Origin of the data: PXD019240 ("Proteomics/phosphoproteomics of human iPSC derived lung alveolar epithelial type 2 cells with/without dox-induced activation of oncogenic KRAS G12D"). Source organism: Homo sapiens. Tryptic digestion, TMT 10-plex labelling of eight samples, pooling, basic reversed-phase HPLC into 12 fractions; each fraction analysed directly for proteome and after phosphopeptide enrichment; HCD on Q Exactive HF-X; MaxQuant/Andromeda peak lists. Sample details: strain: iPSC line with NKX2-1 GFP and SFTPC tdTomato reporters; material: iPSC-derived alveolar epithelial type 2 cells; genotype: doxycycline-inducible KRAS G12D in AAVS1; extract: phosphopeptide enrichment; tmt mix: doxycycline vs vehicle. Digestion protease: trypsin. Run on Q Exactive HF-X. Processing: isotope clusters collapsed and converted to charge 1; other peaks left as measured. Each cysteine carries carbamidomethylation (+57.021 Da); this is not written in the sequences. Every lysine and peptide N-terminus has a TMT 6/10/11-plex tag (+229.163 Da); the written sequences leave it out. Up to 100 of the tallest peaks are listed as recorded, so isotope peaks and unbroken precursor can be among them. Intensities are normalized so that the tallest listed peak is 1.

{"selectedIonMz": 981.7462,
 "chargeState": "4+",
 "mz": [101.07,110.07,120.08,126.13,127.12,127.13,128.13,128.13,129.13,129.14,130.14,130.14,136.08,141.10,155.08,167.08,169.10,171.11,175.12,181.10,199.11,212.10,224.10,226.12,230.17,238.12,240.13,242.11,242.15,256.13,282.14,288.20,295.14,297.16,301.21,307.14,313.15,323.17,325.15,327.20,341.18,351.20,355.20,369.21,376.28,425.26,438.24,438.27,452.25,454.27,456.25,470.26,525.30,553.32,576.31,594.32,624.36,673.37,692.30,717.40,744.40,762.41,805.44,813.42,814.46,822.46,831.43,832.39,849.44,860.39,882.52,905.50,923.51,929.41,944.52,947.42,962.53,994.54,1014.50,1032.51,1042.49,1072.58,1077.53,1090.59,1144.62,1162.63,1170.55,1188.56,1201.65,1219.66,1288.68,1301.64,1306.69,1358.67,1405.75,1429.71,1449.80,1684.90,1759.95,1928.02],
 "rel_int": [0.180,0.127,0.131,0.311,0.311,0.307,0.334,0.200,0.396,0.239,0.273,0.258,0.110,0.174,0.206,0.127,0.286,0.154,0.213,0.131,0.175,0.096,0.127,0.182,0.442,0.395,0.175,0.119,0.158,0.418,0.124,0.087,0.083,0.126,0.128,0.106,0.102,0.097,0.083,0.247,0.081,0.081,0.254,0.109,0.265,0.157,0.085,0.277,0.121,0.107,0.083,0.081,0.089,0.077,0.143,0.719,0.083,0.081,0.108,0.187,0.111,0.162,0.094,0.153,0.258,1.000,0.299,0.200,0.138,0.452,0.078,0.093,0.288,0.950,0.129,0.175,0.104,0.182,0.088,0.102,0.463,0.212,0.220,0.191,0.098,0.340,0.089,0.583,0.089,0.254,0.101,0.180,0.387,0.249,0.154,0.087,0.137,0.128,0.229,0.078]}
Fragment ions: 822.46 -> y7; 929.41 -> b7-H2O; 594.32 -> b4-H3PO4; 1188.56 -> b9; 1042.49 -> b8-H2O; 860.39 -> b6; 230.17 -> cleaved tag; 256.13 -> internal-PAS; 129.13 -> reporter; 238.12 -> internal-PAS-H2O; 1306.69 -> y13; 1162.63 -> y11; 128.13 -> reporter; 126.13 -> reporter; 127.12 -> reporter; 127.13 -> reporter; 923.51 -> y8; 169.10 -> internal-PA; 438.27 -> b2; 130.14 -> reporter; 130.14 -> reporter; 1219.66 -> y12; 355.20 -> internal-PTGV; 1358.67 -> b11; 129.14 -> reporter; 1759.95 -> y18; 175.12 -> y1; 155.08 -> internal-PG; 128.13 -> reporter; 832.39 -> a6; 1090.59 -> b9-H3PO4; 226.12 -> internal-GPA; 994.54 -> y9; 101.07 -> Imm-Q; 1301.64 -> b10; 240.13 -> internal-PAA; 199.11 -> internal-TP; 947.42 -> b7; 141.10 -> internal-PA-CO; 762.41 -> b6-H3PO4; 242.15 -> internal-LQ; 425.26 -> y3; 1405.75 -> y14; 171.11 -> internal-LG; 849.44 -> b7-H3PO4; 181.10 -> internal-TP-H2O; 301.21 -> b1; 224.10 -> internal-SGP-H2O; 110.07 -> Imm-H; 242.11 -> internal-SGP; 744.40 -> y15-NH3 2+; 692.30 -> b4; 454.27 -> internal-PTGVV; 962.53 -> b8-H3PO4; 313.15 -> internal-SGPA; 1288.68 -> y13-H2O; 1144.62 -> y11-H2O; 805.44 -> y7-NH3; 905.50 -> y8-H2O; 1170.55 -> b9-H2O; 525.30 -> b3; 1201.65 -> y12-H2O; 288.20 -> y2; 1429.71 -> b12; 438.24 -> internal-PAATP; 624.36 -> y5; 341.18 -> internal-VSGP; 470.26 -> internal-PGTLT; 553.32 -> y4
Rank 1: AHSS(+79.97)PASLQLGAVS(+79.97)PGTLTPTGVVSGPAATPTAQHLR (moderate) or AHSS(+79.97)PASLQLGAVSPGTLT(+79.97)PTGVVSGPAATPTAQHLR (very weak) or AHSS(+79.97)PASLQLGAVSPGT(+79.97)LTPTGVVSGPAATPTAQHLR (very weak)
Localization is not certain.
Protein: Transcriptional coactivator YAP1 (YAP1, P46937)